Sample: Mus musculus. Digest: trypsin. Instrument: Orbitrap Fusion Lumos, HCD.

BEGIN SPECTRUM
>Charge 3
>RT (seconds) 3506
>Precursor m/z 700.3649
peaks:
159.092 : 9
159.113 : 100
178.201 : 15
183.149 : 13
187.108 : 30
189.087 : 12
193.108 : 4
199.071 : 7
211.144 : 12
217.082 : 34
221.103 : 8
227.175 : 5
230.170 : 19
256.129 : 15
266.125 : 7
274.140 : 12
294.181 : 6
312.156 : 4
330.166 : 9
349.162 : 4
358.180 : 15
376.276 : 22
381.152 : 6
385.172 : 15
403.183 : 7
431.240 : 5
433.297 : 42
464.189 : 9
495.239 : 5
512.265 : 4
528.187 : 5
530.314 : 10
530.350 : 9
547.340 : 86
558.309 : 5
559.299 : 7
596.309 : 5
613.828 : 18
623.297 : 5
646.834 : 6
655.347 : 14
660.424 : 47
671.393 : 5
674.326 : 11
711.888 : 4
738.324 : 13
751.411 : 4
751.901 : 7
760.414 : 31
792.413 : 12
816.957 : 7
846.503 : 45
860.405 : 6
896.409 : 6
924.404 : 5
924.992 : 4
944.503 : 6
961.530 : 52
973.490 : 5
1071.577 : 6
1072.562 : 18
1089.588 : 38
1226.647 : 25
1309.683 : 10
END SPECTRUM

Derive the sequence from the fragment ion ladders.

The precursor m/z of 700.3649 at charge 3+ translates to a neutral mass of 2098.073 Da.

y ladder (C-terminus first), start = water + proton (19.018):
y1 376.276: +357.258 = K(+229.16)
y2 433.297: +57.021 = G
y3 547.340: +114.043 = N
y4 660.424: +113.084 = L/I
y5 846.503: +186.079 = W
y6 961.530: +115.027 = D
y7 1089.588: +128.058 = Q
y8 1226.647: +137.059 = H
Last y ion to whole peptide (MH+): 872.43 = an unread stretch

b series (read from the N-terminus; start 1.007, a proton):
b2 187.108: +186.101 = possibly S + V (order not shown)
b3 274.140: +87.032 = S
b4 403.183: +129.043 = E

Joining the ladders at b 403.183 and y 1226.647: 470.26 = an unread stretch

Combined: {186.101}SE{470.26}HQDWLNGK[+229.1629]. These steps give only the mass of each gap. Each L may be isoleucine.

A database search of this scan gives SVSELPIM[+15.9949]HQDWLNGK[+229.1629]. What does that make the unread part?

The gap of 186.101 is SV, calculated 186.100.
The gap of 470.26 is LPIM[+15.9949], calculated 470.256.
Its calculated mass is 2098.072 Da, and the precursor gives 2098.073.

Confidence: very likely, 90%
Other contenders: SVSELP[+15.9949]IMHQDWLNGK[+229.1629] [long shot, 5%]
Fragment matches, assuming the first:
mz,ion
159.092,immonium W
159.113,a2+
183.149,LP-CO internal
187.108,b2+
189.087,SE-CO internal
199.071,SE-H2O internal
211.144,LP internal
217.082,SE internal
230.170,whole tag
256.129,b3-H2O+
266.125,HQ internal
274.140,b3+
312.156,SEL-H2O internal
330.166,SEL internal
358.180,PIM[+15.9949] internal
376.276,y1+
381.152,HQD internal
385.172,b4-H2O+
403.183,b4+
433.297,y2+
495.239,PIM[+15.9949]H internal
528.187,M[+15.9949]HQD internal
530.314,y3-NH3+
547.340,y3+
613.828,y8++
623.297,PIM[+15.9949]HQ internal
660.424,y4+
738.324,PIM[+15.9949]HQD internal
760.414,y11-CH4SO++
792.413,y11++
846.503,y5+
944.503,y6-NH3+
961.530,y6+
1071.577,y7-H2O+
1072.562,y7-NH3+
1089.588,y7+
1226.647,y8+
1309.683,y9-CH4SO+